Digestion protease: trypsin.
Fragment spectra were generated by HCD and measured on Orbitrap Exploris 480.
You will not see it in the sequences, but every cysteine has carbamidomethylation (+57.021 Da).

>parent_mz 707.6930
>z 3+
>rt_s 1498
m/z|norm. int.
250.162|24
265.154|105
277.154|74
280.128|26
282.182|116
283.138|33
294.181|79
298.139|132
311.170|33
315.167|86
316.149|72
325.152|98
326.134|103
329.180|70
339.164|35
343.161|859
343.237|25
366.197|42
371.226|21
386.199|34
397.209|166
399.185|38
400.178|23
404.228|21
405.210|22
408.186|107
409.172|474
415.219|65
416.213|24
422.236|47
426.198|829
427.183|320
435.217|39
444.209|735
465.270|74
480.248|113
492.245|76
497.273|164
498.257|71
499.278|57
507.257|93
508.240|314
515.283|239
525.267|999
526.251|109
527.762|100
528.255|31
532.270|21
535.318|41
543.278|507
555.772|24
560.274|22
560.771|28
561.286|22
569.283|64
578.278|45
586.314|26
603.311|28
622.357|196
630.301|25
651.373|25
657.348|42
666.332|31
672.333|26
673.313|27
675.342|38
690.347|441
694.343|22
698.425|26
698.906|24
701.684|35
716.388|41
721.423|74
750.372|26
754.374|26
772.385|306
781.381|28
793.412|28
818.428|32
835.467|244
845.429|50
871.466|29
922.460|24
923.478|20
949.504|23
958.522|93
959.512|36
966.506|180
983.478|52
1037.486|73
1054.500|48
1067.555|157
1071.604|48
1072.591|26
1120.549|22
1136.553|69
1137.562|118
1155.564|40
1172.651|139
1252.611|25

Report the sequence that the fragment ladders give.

The precursor at m/z 707.6930 with charge 3+ has a neutral mass of 2120.057 Da.

Reading the y ions from the C-terminus, with water plus a proton (19.018) as the start:
y2 294.181: +275.163 = a gap consistent with F + K
y3 422.236: +128.055 = Q
y4 535.318: +113.082 = L/I
y5 622.357: +87.039 = S
y6 721.423: +99.066 = V
y7 835.467: +114.044 = N
y8 966.506: +131.039 = M
y9 1067.555: +101.049 = T
Last y ion to MH+: 1053.51 = unidentified residues

In the b series, reading runs from the N-terminus and begins at a proton (1.007):
b 386.199: +385.192 = unidentified residues
b 499.278: +113.079 = L/I
b 586.314: +87.036 = S
b 657.348: +71.034 = A
b 772.385: +115.037 = D
b 983.478: +211.093 = a gap consistent with N + P
b 1054.500: +71.022 = A
b 1155.564: +101.064 = T

Together the steps give {385.192}LSAD{211.093}ATMNVSLQ{275.163}, with each open stretch written as its mass. L = Leu or Ile.

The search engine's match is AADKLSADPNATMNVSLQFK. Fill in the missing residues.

The gap of 385.192 is AADK, calculated 385.196.
The gap of 211.093 is PN, calculated 211.096.
The gap of 275.163 is FK, calculated 275.163.
Total: 2120.057 Da calculated, 2120.057 Da from the precursor.

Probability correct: 99%
Peaks accounted for: {"525.27": "y9-H2O 2+", "772.39": "b8", "835.47": "y7", "622.36": "y5", "966.51": "y8", "1067.56": "y9", "1137.56": "b12-H2O", "527.76": "b11 2+", "315.17": "int(ADK)", "294.18": "y2", "492.25": "b10 2+", "277.15": "y2-NH3", "721.42": "y6", "1037.49": "b11-NH3", "329.18": "b7 2+", "569.28": "b6-NH3", "499.28": "b5", "983.48": "b10", "1054.50": "b11", "422.24": "y3", "578.28": "b12 2+", "657.35": "b7", "535.32": "y4", "1155.56": "b12", "435.22": "b9 2+", "675.34": "y12 2+", "701.68": "precursor-H2O 3+", "386.20": "b4", "283.14": "int(PNA)", "818.43": "y7-NH3", "666.33": "y12-H2O 2+", "586.31": "b6", "754.37": "b8-H2O", "750.37": "b15 2+", "1252.61": "y11", "561.29": "y10-NH3 2+", "405.21": "y3-NH3", "404.23": "y3-H2O", "923.48": "y17-H2O 2+"}